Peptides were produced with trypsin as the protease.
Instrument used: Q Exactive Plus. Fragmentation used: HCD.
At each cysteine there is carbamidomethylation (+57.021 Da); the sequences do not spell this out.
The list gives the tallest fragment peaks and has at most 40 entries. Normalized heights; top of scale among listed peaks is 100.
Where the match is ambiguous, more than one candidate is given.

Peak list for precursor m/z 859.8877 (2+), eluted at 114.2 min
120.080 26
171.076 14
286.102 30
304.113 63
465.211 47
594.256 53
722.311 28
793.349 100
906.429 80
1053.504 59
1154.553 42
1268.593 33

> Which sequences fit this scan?
1. TSDFNTFLAQEGCTK | 99%

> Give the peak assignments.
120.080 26 immonium F
171.076 14 b(2)-H2O
286.102 30 b(3)-H2O
304.113 63 b(3)
465.211 47 y(4)
594.256 53 y(5)
722.311 28 y(6)
793.349 100 y(7)
906.429 80 y(8)
1053.504 59 y(9)
1154.553 42 y(10)
1268.593 33 y(11)

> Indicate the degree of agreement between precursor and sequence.
Since the calculated m/z is 859.8882, the error works out to -0.5 ppm.

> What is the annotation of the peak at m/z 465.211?
Peak m/z 465.211 -> y(4): the last 4 residues (GCTK), charge 1+.

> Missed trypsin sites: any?
Missed cleavages: none.